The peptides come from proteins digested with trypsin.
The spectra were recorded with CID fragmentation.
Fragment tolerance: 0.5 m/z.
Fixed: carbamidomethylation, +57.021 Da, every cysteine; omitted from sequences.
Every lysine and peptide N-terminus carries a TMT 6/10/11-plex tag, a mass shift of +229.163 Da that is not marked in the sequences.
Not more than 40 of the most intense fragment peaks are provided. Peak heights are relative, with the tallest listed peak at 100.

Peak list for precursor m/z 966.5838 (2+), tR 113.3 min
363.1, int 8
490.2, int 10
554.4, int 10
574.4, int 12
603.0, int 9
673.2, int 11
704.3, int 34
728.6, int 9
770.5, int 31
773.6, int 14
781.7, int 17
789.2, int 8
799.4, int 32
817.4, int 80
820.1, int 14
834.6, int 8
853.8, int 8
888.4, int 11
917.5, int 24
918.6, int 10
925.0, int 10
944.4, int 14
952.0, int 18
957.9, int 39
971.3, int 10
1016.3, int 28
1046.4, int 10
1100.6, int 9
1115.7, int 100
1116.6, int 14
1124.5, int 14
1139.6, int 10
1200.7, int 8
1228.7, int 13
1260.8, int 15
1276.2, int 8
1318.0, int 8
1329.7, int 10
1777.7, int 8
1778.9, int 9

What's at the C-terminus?
Lysine, i.e. K.

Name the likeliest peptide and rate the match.
1) EMLTLPTFPVVVK | very strong

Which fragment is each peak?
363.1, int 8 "none"
490.2, int 10 "b2"
554.4, int 10 "none"
574.4, int 12 "y3"
603.0, int 9 "b3"
673.2, int 11 "y4"
704.3, int 34 "b4"
728.6, int 9 "none"
770.5, int 31 "y5"
773.6, int 14 "none"
781.7, int 17 "none"
789.2, int 8 "a5"
799.4, int 32 "b5-H2O"
817.4, int 80 "b5"
820.1, int 14 "none"
834.6, int 8 "none"
853.8, int 8 "none"
888.4, int 11 "none"
917.5, int 24 "y6"
918.6, int 10 "y6 isotope"
925.0, int 10 "none"
944.4, int 14 "none"
952.0, int 18 "none"
957.9, int 39 "prec-H2O++"
971.3, int 10 "none"
1016.3, int 28 "none"
1046.4, int 10 "none"
1100.6, int 9 "none"
1115.7, int 100 "y8"
1116.6, int 14 "y8 isotope"
1124.5, int 14 "none"
1139.6, int 10 "none"
1200.7, int 8 "none"
1228.7, int 13 "y9"
1260.8, int 15 "none"
1276.2, int 8 "none"
1318.0, int 8 "none"
1329.7, int 10 "y10"
1777.7, int 8 "none"
1778.9, int 9 "none"

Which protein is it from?
Synapsin-2 (Syn2, Q64332), residues 258 to 270.

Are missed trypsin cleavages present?
None were missed.

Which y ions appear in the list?
y3, y4, y5, y6, y8, y9 and y10.